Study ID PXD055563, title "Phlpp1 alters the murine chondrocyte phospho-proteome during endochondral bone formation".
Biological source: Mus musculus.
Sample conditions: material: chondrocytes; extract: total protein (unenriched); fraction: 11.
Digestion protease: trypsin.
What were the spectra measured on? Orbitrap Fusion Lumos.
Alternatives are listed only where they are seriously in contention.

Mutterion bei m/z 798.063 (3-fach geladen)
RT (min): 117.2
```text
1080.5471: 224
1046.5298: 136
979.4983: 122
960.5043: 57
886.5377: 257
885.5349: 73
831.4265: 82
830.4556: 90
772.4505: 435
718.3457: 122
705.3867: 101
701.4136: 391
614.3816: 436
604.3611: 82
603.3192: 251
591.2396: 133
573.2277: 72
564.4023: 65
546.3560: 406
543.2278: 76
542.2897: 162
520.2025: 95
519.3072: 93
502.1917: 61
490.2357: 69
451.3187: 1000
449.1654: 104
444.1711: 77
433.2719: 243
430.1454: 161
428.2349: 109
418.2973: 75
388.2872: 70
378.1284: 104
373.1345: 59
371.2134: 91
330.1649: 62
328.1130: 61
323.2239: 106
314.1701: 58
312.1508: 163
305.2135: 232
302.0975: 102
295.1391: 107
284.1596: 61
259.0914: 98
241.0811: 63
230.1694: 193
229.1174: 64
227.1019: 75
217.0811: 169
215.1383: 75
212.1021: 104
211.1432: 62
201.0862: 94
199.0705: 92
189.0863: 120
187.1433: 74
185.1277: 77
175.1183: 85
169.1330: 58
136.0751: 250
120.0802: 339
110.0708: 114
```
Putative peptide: AAFDDAIAELDTLSEESYK[TMTpro] (confidence 0.90)
Mods: a TMTpro tag on K19
Molecular formula: C99[13C]7H163N21[15N]2O39
Monoisotopic mass: 2391.1654 Da
Cleavages seen: 7 of 18
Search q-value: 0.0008
Protein: 14-3-3 protein epsilon (Ywhae, P62259)
Protein positions: 197-215
Precursor neutral mass: 2391.167 Da
Residues whose order the peaks leave open: A1-D5, I7-L13, S14-E15
Assignments: {"120.0802": "immonium F", "136.0751": "immonium Y", "302.0975": "int. DDA", "305.2135": "intact tag", "314.1701": "int. IAE", "330.1649": "int. LDT", "378.1284": "int. FDD", "449.1654": "int. AFDD", "451.3187": "y1", "502.1917": "b5-H2O", "520.2025": "b5", "573.2277": "b6-H2O", "591.2396": "b6", "614.3816": "y2", "701.4136": "y3", "830.4556": "y4", "1046.5298": "y6"}